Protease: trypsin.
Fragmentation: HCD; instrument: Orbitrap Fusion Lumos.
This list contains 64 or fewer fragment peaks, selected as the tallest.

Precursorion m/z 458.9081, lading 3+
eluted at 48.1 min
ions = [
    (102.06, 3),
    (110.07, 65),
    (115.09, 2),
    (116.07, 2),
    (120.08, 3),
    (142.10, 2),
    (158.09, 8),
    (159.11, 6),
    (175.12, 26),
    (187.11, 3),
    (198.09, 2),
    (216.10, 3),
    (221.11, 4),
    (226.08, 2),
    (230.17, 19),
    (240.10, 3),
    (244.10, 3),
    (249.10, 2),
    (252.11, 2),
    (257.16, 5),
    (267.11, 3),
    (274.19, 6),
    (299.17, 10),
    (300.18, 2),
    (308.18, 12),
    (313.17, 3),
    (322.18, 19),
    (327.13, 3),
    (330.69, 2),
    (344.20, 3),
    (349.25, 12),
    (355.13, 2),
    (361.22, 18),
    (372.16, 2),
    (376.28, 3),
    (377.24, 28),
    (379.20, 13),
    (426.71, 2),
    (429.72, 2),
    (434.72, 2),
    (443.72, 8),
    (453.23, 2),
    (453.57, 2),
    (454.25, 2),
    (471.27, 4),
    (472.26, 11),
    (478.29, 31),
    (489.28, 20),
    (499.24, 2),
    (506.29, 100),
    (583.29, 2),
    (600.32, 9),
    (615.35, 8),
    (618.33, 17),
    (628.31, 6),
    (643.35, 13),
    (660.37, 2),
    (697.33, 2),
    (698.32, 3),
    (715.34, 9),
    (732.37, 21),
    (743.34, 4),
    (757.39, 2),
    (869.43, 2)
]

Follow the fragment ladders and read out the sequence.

Given a precursor m/z of 458.9081 and a charge of 3+, the neutral mass equals 1373.702 Da.

y ladder as read from the C-terminus, with water plus a proton (19.018) as the base:
y1 175.12: +156.10 = R
y2 274.19: +99.07 = V
y3 361.22: +87.03 = S
y4 489.28: +128.06 = Q
y5 618.33: +129.05 = E
y6 732.37: +114.04 = N
y7 869.43: +137.06 = H
Whole peptide (MH+) minus the last y ion: 505.28 = a gap that may be E + F, after taking off the terminal +229.16 (this step gives no order)

Start at 1.007 (a proton) and follow the b series from the N-terminus:
b1 377.24: +376.23 = F with the terminal +229.16
b2 506.29: +129.05 = E
b3 643.35: +137.06 = H
b4 757.39: +114.04 = N

matched_peptide = (tmt)-FEHNEQSVR; calculated_mass = 1373.689 Da.

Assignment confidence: 0.99
Fragment ions:
506.29,b2
110.07,immonium H
478.29,a2
377.24,b1
175.12,y1
732.37,y6
489.28,y4
322.18,b3^2+
230.17,intact tag
361.22,y3
618.33,y5
643.35,b3
379.20,b4^2+
349.25,a1
472.26,y4-17
715.34,y6-17
600.32,y5-18
443.72,b5^2+
158.09,y1-17
615.35,a3
274.19,y2
159.11,SV-28 internal
257.16,y2-17
471.27,y4-18
216.10,QS internal
120.08,immonium F
344.20,y3-17
102.06,immonium E
313.17,b3-18^2+
187.11,SV internal
244.10,NE internal
267.11,EH internal
453.57,precursor-17^3+ 13C
249.10,EH-18 internal
434.72,b5-18^2+
252.11,HN internal
198.09,QS-18 internal
499.24,b6-17^2+
226.08,NE-18 internal
869.43,y7
426.71,y7-17^2+
757.39,b4
453.23,precursor-17^3+
372.16,NEQ internal